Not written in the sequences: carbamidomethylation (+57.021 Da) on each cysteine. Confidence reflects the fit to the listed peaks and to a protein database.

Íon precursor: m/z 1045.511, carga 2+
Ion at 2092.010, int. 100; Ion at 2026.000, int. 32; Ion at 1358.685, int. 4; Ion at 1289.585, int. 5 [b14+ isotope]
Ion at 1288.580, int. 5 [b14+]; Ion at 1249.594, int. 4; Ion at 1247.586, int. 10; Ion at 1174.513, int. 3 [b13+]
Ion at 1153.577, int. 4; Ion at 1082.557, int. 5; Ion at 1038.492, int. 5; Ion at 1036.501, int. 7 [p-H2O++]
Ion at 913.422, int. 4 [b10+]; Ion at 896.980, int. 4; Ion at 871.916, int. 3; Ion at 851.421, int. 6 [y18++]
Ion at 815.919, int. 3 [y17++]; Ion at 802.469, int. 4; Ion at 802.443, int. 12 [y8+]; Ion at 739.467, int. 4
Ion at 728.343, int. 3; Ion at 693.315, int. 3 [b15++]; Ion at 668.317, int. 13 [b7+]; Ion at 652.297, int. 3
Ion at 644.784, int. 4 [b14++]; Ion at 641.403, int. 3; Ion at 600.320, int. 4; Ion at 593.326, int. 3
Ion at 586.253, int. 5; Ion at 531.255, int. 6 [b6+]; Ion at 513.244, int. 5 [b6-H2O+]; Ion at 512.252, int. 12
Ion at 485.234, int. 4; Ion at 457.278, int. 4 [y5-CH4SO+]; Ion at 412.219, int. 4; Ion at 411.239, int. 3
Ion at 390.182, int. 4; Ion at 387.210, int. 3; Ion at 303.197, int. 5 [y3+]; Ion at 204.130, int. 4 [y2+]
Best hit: GMTVAAHGSTFGGNPLAM[Oxidation]AVGK
Confidence in the match: 0.90
Mods: oxidation on M18
Backbone bonds with an ion: 10 of 21
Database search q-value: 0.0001
Protein match: Acetylornithine aminotransferase 2 (argD2, Q9A652)
Position in protein: 274-295
Precursor neutral mass: 2089.007 Da
Order not shown by the fragments: G1-V4, G8-T10, F11-G13, L16-A19, G21-K22

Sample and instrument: The origin of the sample is Caulobacter vibrioides NA1000. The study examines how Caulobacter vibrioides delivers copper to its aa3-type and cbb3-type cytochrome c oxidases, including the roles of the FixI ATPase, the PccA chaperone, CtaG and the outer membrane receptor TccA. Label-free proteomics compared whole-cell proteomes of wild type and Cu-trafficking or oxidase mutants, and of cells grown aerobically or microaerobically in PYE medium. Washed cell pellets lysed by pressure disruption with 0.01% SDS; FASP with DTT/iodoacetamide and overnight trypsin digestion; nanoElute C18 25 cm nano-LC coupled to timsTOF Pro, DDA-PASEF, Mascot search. Conditions of this sample: strain: NA1000; material: whole cells. Digested with trypsin. Acquisition was done on timsTOF Pro.